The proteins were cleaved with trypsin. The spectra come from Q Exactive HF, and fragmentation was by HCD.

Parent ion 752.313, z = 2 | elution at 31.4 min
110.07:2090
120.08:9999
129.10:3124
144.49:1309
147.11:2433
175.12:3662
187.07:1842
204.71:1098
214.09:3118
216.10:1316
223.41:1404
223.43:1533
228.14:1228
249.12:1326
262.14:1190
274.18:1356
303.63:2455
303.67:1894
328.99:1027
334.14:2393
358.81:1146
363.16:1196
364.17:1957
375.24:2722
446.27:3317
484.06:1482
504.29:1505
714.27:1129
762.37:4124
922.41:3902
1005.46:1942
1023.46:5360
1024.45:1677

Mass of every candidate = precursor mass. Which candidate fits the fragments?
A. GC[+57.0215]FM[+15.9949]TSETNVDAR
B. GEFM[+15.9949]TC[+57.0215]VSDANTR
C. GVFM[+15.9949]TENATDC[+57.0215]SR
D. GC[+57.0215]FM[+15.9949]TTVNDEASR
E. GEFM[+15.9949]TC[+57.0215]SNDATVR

Which one? E, GEFM[+15.9949]TC[+57.0215]SNDATVR. The b and y ions that match come to 1 for A, 6 for B, 1 for C, 2 for D and 9 for E.

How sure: secure
Assigned peaks: 175.12 (y(1)); 274.18 (y(2)); 375.24 (y(3)); 446.27 (y(4)); 762.37 (y(7)); 922.41 (y(8)); 1023.46 (y(9)); 187.07 (b(2)); 334.14 (b(3)); 120.08 (Imm-F)